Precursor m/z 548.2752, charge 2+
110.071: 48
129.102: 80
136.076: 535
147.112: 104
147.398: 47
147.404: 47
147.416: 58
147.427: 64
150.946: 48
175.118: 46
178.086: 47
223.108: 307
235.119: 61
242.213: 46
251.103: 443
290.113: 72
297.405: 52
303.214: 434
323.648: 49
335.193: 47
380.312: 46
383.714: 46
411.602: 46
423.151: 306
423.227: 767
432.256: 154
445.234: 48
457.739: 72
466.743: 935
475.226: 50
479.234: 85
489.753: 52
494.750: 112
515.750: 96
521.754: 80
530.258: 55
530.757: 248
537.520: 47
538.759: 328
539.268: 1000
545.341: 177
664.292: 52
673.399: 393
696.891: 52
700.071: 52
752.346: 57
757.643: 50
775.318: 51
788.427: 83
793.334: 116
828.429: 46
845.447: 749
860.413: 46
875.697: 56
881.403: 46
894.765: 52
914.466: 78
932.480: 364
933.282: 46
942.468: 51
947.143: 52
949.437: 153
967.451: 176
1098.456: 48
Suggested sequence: YSGDQLERK (confident)
Monoisotopic mass: 1094.5356 Da; Precursor error: +0.2 ppm; Share of listed intensity explained: 73%; Stretches of unproven order: none
Peaks accounted for: 129.102 is y1-H2O; 136.076 is imm. Y; 147.112 is y1; 223.108 is a2; 251.103 is b2; 290.113 is b3-H2O; 303.214 is y2; 423.151 is b4; 423.227 is y7 2+; 432.256 is y3; 457.739 is y8-H2O 2+; 466.743 is y8 2+; 475.226 is b8 2+; 539.268 is prec-H2O 2+; 545.341 is y4; 664.292 is b6; 673.399 is y5; 775.318 is b7-H2O; 788.427 is y6; 793.334 is b7; 828.429 is y7-NH3; 845.447 is y7; 914.466 is y8-H2O; 932.480 is y8; 949.437 is b8

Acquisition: Fragmented by HCD. The peptides are synthetic standards.